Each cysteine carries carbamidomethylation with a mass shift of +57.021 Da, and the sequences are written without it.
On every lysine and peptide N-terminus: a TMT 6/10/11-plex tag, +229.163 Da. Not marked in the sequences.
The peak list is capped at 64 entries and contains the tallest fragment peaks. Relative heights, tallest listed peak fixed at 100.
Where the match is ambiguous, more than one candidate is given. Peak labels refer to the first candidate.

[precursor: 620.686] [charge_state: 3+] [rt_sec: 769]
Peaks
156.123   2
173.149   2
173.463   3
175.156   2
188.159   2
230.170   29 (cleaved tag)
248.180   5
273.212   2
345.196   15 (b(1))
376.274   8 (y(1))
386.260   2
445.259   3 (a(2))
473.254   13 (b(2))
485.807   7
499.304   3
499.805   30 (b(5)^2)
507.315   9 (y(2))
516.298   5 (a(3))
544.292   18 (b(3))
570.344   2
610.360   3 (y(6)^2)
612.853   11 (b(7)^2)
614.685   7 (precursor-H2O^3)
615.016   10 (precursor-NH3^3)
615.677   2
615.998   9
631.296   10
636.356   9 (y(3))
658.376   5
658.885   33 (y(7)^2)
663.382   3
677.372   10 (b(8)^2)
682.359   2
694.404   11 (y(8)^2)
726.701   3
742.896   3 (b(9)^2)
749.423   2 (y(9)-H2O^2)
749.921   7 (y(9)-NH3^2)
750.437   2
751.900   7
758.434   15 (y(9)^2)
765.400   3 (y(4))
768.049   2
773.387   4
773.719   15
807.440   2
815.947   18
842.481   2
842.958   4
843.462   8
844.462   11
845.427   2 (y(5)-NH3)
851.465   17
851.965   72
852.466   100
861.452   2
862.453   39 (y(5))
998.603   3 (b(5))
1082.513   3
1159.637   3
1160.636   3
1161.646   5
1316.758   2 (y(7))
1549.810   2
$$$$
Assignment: DQAPKPEEMK
Confidence: 0.99
Calculated monoisotopic mass: 1859.0431 Da; Explained intensity: 46%; Protein's organism: Chaetomium thermophilum; Observed mass: 1859.036 Da; Stretches of unproven order: none

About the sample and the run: Source organism: Thermochaetoides thermophila. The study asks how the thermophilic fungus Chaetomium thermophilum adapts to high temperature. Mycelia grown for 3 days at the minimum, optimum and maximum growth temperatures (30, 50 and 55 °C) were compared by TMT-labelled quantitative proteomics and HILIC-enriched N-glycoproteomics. Conditions of this sample: strain: CGMCC 3.17990; material: mycelium; medium: CCM medium; time: 3 days growth; temperature: 30, 50 and 55 °C mixed in one TMT set; fraction: 10. The protease here was trypsin. Instrument used: Q Exactive Plus. Fragmentation used: HCD.